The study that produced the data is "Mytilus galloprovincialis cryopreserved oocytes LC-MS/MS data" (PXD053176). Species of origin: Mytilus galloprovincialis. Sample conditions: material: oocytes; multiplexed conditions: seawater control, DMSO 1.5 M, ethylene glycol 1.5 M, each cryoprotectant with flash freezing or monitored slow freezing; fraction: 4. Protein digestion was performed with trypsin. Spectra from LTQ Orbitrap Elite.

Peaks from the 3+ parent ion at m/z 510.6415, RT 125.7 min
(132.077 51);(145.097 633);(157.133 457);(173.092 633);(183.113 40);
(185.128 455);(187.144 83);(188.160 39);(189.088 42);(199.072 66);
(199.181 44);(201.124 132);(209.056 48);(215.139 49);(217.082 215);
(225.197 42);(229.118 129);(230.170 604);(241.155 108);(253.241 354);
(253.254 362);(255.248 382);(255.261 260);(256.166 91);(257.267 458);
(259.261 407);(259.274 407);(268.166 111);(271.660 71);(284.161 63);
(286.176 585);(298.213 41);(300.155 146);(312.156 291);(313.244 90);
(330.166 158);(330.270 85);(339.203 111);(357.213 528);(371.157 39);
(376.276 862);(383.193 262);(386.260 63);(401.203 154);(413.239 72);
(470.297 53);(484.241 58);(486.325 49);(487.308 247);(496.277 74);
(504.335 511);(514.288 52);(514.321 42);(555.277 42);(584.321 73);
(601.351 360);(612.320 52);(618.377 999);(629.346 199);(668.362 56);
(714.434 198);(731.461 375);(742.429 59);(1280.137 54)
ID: TAIAIDTIINQK[TMT6plex] [99%]
Mods: a TMT 6/10/11-plex tag on K12
Molecular formula: C65[13C]4H121N16[15N]O21
Calculated monoisotopic mass: 1528.9027 Da
Precursor mass error: -0.1 ppm
Bonds covered: 8 of 11
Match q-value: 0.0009
Precursor neutral mass: 1528.903 Da
Fragment ions: 618.377 (y(3)); 376.276 (y(1)); 173.092 (b(2)); 145.097 (a(2)); 230.170 (intact tag); 286.176 (b(3)); 357.213 (b(4)); 504.335 (y(2)); 157.133 (internal AI-CO); 185.128 (internal AI); 731.461 (y(4)); 601.351 (y(3)-NH3); 312.156 (internal IDT-H2O); 487.308 (y(2)-NH3); 217.082 (internal DT); 714.434 (y(4)-NH3); 330.166 (internal IDT); 401.203 (internal AIDT); 300.155 (internal AID); 201.124 (internal ID-CO); 229.118 (internal ID); 268.166 (b(3)-H2O); 339.203 (b(4)-H2O); 256.166 (internal AIA); 187.144 (internal TI-CO); 413.239 (internal IAID); 199.072 (internal DT-H2O); 668.362 (b(7)-H2O); 470.297 (b(5)); 215.139 (internal TI); 486.325 (y(2)-H2O); 189.088 (internal DT-CO); 298.213 (internal IAI)